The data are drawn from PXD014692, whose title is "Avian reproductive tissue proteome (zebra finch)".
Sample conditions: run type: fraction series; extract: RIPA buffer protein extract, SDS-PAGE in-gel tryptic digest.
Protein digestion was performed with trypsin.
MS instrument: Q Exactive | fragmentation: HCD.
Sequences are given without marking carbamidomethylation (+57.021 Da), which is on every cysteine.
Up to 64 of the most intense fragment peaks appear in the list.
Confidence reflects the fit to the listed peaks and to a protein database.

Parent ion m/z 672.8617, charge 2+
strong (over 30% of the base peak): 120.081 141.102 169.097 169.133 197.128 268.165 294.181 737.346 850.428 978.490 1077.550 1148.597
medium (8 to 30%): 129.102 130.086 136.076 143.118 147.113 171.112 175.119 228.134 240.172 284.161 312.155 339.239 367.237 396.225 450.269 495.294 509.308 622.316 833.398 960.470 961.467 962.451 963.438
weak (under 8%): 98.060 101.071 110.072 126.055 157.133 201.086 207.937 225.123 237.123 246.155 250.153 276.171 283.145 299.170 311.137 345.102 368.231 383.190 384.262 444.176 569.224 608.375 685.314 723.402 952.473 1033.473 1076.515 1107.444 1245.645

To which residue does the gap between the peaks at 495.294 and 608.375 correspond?
Spacing 113.081 -> leucine or isoleucine (L/I), residue mass 113.084.

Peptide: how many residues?
A total of 13 residues.

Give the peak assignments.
{"y1": 147.113, "y2": 294.181, "y4": 450.269, "y6": 622.316, "y7": 737.346, "y8": 850.428, "y9": 978.490, "y10": 1077.550, "y11": 1148.597, "y12": 1245.645, "b2": 197.128, "b3": 268.165, "b4": 367.237, "b5": 495.294, "b6": 608.375, "b7": 723.402, "b10": 952.473, "y1-H2O": 129.102, "y1-NH3": 130.086, "y2-H2O": 276.171, "y8-NH3": 833.398, "y9-H2O": 960.470, "y9-NH3": 961.467, "b3-H2O": 250.153, "a2": 169.133, "a3": 240.172, "a4": 339.239, "int(PA-CO)": 141.102, "int(AV-CO)": 143.118, "int(PA)": 169.097, "int(AV)": 171.112, "int(VQ)": 228.134, "int(AVQ)": 299.170, "int(DGDG)": 345.102, "int(PAVQ)": 396.225, "int(PAVQI)": 509.308, "immonium Q": 101.071, "immonium F": 120.081}

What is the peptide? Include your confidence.
1) VPAVQIDGDGVFK, very high

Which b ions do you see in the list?
b2, b3, b4, b5, b6, b7 and b10.

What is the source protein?
14 kDa phosphohistidine phosphatase (PHPT1, B5FXN1), residues 9 to 21.

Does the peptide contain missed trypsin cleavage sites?
Zero missed sites.

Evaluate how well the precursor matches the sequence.
Taking 672.8615 as the calculated m/z, the error equals +0.2 ppm.